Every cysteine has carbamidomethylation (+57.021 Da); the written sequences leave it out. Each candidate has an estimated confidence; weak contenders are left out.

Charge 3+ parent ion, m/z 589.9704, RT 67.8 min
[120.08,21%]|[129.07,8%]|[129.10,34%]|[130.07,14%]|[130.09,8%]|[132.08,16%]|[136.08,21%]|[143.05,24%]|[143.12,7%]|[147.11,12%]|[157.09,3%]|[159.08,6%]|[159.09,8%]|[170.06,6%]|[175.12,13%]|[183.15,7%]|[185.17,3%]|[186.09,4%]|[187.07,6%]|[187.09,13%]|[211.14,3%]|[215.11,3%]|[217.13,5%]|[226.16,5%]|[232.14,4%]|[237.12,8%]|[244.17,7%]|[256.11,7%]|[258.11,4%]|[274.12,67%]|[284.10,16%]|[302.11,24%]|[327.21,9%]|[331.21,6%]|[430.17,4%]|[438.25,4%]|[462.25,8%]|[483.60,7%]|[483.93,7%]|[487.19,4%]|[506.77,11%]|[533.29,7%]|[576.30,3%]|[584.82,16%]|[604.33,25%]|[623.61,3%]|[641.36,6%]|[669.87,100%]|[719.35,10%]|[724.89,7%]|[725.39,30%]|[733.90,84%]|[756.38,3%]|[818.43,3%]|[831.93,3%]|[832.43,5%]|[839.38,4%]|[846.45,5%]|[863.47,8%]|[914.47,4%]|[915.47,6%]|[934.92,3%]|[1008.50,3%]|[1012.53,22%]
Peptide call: DWQGIRPPVDAAMVGR (confidence 99%)
Mods: none
Molecular formula: C77H122N24O22S
Calculated monoisotopic mass: 1766.8886 Da
Mass error: +0.4 ppm
Intensity explained: 64%
Bonds covered: 14 of 15
Organism: Dicentrarchus labrax
Precursor neutral mass: 1766.889 Da
Peak labels: 159.08 [int DA-CO]; 159.09 [imm(W)]; 175.12 [y1]; 186.09 [int QG]; 187.07 [int DA]; 215.11 [y2-NH3]; 232.14 [y2]; 258.11 [int DAA]; 274.12 [a2]; 284.10 [b2-H2O]; 302.11 [b2]; 327.21 [int GIR]; 331.21 [y3]; 430.17 [b3]; 462.25 [y4]; 487.19 [b4]; 506.77 [y10²⁺]; 533.29 [y5]; 576.30 [y11-NH3²⁺]; 584.82 [y11²⁺]; 604.33 [y6]; 641.36 [y12²⁺]; 669.87 [y13²⁺]; 719.35 [y7]; 724.89 [y14-H2O²⁺]; 725.39 [y14-NH3²⁺]; 733.90 [y14²⁺]; 756.38 [b6]; 818.43 [y8]; 915.47 [y9]; 1012.53 [y10]

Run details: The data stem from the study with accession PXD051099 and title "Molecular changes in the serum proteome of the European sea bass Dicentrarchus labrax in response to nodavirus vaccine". Biological source: Dicentrarchus labrax. Conditions of this sample: material: blood serum. Digestion enzyme: trypsin. What were the spectra measured on? Orbitrap Exploris 480.